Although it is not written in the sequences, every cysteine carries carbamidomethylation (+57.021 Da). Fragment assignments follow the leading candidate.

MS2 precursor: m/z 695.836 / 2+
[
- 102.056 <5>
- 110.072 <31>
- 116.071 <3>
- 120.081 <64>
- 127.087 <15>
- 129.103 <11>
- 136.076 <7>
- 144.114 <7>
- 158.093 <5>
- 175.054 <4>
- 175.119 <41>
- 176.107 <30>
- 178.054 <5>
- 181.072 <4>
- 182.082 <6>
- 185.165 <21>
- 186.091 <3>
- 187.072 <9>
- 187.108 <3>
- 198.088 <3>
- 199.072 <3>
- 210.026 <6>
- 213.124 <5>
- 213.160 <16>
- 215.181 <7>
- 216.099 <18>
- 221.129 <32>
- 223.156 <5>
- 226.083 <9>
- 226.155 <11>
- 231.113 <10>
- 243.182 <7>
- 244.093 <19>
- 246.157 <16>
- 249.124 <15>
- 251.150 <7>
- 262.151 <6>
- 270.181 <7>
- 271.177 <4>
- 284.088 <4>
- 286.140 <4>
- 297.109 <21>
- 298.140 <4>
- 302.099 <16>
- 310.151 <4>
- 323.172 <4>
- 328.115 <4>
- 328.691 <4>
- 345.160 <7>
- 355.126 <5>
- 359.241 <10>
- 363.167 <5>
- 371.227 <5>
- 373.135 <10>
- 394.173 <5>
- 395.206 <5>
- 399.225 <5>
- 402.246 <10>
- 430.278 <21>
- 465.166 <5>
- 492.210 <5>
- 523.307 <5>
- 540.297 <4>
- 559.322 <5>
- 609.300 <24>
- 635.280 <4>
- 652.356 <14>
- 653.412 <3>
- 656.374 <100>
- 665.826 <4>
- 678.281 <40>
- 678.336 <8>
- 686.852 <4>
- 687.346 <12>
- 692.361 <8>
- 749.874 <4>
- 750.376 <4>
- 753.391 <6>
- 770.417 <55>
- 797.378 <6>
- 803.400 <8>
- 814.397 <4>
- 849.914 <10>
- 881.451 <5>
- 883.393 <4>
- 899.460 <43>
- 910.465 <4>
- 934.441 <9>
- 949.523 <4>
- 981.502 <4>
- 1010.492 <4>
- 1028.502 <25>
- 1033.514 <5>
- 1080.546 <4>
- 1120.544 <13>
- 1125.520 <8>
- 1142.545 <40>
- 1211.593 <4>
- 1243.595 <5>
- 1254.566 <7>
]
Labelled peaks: 175.119 (y1 +R); 246.157 (y2 +A); 359.241 (y3 +L); 430.278 (y4 +A); 559.322 (y5 +E); 656.374 (y6 +P); 328.691 (y6 2+); 770.417 (y7 +N); 899.460 (y8 +E); 1028.502 (y9 +E); 1142.545 (y10 +N); 1243.595 (y11 +T); 249.124 (b2 +FT); 363.167 (b3 +N); 492.210 (b4 +E); 158.093 (y1-NH3); 753.391 (y7-NH3); 881.451 (y8-H2O); 1010.492 (y9-H2O); 1125.520 (y10-NH3); 231.113 (b2-H2O); 345.160 (b3-H2O); 221.129 (a2); 198.088 (int. TN-H2O); 216.099 (int. TN); 226.083 (int. NE-H2O); 244.093 (int. NE); 298.140 (int. PEA); 355.126 (int. NEE-H2O); 373.135 (int. NEE); 102.056 (E immonium); 120.081 (F immonium)
Possible sequences:
* FTNEENPEALAR, 99%
Modified residues: none | Molecular formula: C59H91N17O22 | Monoisotopic mass: 1389.6525 Da | Explained intensity: 52% | Cleavages seen: 11 of 11 | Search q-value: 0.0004 | Protein match: Mannosylglycerate hydrolase MGH1-like glycoside hydrolase domain-containing protein (NITINOP_2711, A0A0S4KT92) | Order not fixed by the main ion series: none

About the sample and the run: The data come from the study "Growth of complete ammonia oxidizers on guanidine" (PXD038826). In terms of species, the sample is from Candidatus Nitrospira inopinata. Proteolysis: trypsin. Acquisition details: instrument Q Exactive HF, fragmentation HCD.